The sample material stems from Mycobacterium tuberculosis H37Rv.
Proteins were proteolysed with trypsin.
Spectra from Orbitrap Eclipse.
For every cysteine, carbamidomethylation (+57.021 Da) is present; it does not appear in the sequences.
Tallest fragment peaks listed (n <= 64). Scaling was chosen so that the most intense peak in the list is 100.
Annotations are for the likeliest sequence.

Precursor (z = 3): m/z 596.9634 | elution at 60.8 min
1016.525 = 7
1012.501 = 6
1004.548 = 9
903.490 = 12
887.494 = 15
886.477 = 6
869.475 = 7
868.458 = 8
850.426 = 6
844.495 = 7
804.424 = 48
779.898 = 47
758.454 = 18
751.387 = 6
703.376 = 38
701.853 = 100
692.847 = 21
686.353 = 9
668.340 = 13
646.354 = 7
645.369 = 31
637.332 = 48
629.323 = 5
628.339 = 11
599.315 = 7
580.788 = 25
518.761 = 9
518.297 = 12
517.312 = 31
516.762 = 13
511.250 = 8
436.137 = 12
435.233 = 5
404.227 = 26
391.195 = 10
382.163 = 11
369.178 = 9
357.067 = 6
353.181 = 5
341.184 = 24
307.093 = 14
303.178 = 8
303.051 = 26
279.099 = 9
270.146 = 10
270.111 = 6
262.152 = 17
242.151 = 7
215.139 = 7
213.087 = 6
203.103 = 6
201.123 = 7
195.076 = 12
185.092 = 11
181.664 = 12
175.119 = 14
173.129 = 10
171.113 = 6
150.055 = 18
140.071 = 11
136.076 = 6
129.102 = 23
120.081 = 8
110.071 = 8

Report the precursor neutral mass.
The calculation (m/z − 1.00728) × 3 returns 1787.868 Da.

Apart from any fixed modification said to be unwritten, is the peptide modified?
Negative.

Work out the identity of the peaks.
mz,ion
175.12,y(1)
203.10,a(2)
213.09,b(2)-H2O
262.15,y(2)
270.11,b(3)-H2O
369.18,b(4)-H2O
391.20,y(3)
516.76,y(9)²⁺
580.79,y(10)²⁺
629.32,b(6)
637.33,y(11)²⁺
692.85,y(12)-H2O²⁺
701.85,y(12)²⁺
751.39,y(13)²⁺
779.90,y(14)²⁺

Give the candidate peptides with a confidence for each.
ETGVELQALRGEDESR (confidence 99%)

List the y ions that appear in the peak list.
y1, y2, y3, y9, y10, y11, y12, y13 and y14.

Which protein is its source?
Exopolyphosphatase 1 (ppx1, P9WHV5), residues 99 to 114.